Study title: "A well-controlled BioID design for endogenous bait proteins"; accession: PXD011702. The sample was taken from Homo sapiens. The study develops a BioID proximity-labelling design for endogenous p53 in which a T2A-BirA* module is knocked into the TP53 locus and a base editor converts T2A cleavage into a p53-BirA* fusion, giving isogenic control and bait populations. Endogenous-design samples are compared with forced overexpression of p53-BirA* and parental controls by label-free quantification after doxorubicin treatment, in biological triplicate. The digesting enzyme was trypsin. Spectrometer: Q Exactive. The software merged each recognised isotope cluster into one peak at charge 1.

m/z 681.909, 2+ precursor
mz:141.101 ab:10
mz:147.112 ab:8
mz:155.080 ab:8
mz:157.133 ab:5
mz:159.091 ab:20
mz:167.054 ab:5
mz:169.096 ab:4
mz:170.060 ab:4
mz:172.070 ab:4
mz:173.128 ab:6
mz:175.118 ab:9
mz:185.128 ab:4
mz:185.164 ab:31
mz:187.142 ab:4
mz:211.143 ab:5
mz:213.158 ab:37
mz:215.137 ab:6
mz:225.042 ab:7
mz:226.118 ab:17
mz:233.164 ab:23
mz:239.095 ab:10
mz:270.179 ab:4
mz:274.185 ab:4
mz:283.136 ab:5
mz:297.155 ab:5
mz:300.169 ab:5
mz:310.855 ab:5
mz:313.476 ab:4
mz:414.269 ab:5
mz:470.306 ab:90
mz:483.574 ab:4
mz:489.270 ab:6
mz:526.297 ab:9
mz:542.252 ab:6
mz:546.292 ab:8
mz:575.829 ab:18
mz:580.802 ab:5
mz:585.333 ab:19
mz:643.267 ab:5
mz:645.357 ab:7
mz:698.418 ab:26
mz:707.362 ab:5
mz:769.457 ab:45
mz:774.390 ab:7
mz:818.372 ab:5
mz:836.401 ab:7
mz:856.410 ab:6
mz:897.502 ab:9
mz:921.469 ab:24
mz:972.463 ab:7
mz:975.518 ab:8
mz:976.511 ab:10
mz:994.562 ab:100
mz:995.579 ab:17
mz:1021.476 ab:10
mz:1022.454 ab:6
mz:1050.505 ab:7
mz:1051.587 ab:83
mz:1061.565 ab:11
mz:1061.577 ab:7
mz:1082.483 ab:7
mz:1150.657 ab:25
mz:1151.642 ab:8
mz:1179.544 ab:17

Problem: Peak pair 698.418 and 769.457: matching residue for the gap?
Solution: The distance between the peaks is 71.039, which fits the residue mass of alanine (A), 71.037.

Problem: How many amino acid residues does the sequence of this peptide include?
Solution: A total of 13 residues.

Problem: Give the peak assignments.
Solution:
175.12 → y1
274.19 → y2
470.31 → y4
585.33 → y5
698.42 → y6
769.46 → y7
897.50 → y8
994.56 → y9
1051.59 → y10
526.30 → y10^2
1150.66 → y11
575.83 → y11^2
213.16 → b2
489.27 → y9-NH3^2
185.16 → a2
155.08 → int(GP)
157.13 → int(AL-CO)
185.13 → int(AL)
226.12 → int(PQ)
297.16 → int(PQA)

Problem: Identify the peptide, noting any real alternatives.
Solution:
- LVVGPQALDPVVR - 99%

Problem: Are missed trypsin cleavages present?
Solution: No site was missed.

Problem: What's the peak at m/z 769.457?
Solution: m/z 769.457 is due to y7, that is, the last 7 residues (ALDPVVR), charge 1+.

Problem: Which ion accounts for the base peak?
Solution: The peak at m/z 994.562 is the ion y9, which here means the last 9 residues (PQALDPVVR), charge 1+.